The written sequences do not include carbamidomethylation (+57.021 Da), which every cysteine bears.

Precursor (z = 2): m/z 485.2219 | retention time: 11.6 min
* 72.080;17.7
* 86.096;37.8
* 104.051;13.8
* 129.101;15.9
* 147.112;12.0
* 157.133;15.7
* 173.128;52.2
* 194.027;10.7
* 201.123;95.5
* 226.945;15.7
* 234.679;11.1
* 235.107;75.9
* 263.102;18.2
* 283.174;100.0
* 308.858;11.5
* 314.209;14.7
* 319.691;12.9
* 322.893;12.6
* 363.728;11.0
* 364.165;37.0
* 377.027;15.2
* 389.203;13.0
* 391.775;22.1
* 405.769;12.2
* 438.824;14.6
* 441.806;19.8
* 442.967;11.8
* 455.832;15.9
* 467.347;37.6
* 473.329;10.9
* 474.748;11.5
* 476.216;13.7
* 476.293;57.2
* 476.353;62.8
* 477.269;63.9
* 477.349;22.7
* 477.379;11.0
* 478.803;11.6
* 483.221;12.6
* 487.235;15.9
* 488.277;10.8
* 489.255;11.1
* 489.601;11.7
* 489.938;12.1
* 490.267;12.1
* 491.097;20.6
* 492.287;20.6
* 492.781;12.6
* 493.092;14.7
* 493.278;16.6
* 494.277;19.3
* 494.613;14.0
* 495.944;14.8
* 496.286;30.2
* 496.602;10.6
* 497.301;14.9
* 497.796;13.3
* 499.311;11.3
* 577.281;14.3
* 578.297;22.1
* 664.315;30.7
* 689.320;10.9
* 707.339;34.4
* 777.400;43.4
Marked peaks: imm. L/I = 86.096; y1-18 = 129.101; y1 = 147.112; a2 = 235.107; b2 = 263.102; y3 = 364.165; precursor-18^2 = 476.216; y5 = 578.297; y6-18 = 689.320; y6 = 707.339
Best match: DFETLGCK (0.55); alternatively other (0.45)

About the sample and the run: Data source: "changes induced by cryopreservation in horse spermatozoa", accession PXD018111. The sample was obtained from Equus caballus. Conditions of this sample: material: spermatozoa; method: UHPLC-Q-TOF MS/MS, positive mode. The digest was prepared with trypsin. Fragmentation = CID.